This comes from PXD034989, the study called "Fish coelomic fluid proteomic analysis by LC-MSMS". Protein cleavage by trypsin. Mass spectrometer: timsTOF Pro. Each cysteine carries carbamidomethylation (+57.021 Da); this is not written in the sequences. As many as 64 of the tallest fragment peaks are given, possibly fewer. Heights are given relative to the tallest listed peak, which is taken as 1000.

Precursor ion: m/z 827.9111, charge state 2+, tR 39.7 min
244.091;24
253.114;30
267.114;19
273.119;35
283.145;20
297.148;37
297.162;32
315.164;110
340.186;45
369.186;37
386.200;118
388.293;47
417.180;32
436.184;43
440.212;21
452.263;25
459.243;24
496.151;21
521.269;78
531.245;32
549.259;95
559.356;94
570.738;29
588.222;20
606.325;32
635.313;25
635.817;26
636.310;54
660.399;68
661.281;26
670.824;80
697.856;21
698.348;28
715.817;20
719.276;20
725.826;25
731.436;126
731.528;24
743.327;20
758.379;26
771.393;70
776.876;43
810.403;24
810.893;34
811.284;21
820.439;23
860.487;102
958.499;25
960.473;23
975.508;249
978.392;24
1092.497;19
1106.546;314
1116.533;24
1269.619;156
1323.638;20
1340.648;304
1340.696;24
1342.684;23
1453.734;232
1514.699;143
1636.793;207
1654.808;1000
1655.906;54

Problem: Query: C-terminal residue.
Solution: Lysine, K.

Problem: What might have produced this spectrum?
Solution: NSIAYMDEATGNLKK
Match probability: 99%

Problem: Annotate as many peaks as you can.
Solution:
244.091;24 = unknown
253.114;30 = unknown
267.114;19 = unknown
273.119;35 = internal TGN
283.145;20 = unknown
297.148;37 = unknown
297.162;32 = unknown
315.164;110 = b3
340.186;45 = unknown
369.186;37 = unknown
386.200;118 = b4
388.293;47 = y3
417.180;32 = unknown
436.184;43 = unknown
440.212;21 = unknown
452.263;25 = unknown
459.243;24 = unknown
496.151;21 = unknown
521.269;78 = a5
531.245;32 = unknown
549.259;95 = b5
559.356;94 = y5
570.738;29 = unknown
588.222;20 = unknown
606.325;32 = unknown
635.313;25 = y11 2+
635.817;26 = y11 2+ isotope
636.310;54 = unknown
660.399;68 = y6
661.281;26 = unknown
670.824;80 = y12 2+
697.856;21 = unknown
698.348;28 = unknown
715.817;20 = unknown
719.276;20 = unknown
725.826;25 = unknown
731.436;126 = y7
731.528;24 = unknown
743.327;20 = unknown
758.379;26 = unknown
771.393;70 = unknown
776.876;43 = unknown
810.403;24 = unknown
810.893;34 = unknown
811.284;21 = unknown
820.439;23 = unknown
860.487;102 = y8
958.499;25 = y9-NH3
960.473;23 = unknown
975.508;249 = y9
978.392;24 = b9-NH3
1092.497;19 = unknown
1106.546;314 = y10
1116.533;24 = unknown
1269.619;156 = y11
1323.638;20 = y12-NH3
1340.648;304 = y12
1340.696;24 = unknown
1342.684;23 = unknown
1453.734;232 = y13
1514.699;143 = unknown
1636.793;207 = unknown
1654.808;1000 = precursor
1655.906;54 = unknown

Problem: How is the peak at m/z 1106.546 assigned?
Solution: The signal at m/z 1106.546 is annotated y10: the last 10 residues (MDEATGNLKK), charge 1+.

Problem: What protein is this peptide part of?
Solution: Collagen a3(I) (COL1A3, Q910B9, Oncorhynchus mykiss), residues 1366 to 1380 (not unique: other genes encoding it, 7).

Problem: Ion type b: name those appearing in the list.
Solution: b3, b4 and b5.